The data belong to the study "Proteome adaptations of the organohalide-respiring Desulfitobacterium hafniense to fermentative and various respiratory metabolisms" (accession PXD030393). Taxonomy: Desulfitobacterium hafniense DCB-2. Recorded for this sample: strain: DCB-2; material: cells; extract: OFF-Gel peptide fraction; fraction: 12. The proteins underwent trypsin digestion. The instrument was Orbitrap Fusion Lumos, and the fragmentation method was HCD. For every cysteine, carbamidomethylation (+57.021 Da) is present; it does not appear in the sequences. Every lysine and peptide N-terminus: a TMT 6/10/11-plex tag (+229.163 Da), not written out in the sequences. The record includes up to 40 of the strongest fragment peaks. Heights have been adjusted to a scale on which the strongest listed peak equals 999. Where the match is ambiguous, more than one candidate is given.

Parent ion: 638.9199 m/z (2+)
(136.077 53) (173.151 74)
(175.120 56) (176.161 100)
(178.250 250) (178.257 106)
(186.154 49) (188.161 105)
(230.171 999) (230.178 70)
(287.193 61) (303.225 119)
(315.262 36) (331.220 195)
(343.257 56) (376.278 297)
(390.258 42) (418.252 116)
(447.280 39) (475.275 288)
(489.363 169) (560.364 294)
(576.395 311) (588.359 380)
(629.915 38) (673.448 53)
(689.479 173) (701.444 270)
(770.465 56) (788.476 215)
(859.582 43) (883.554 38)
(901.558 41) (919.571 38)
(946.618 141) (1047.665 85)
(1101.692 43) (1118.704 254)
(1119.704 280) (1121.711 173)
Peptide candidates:
* STGLLSIK 55%
* STGLSLIK 20%
Precursor neutral mass: 1275.825 Da
Labelled peaks for the leading candidate:
376.28	y1
489.36	y2
576.40	y3
689.48	y4
859.58	y6
418.25	b2
475.28	b3
588.36	b4
701.44	b5
788.48	b6
901.56	b7
770.47	b6-18
883.55	b7-18
390.26	a2
447.28	a3
560.36	a4
673.45	a5
629.92	prec-18^2+
230.17	tag ion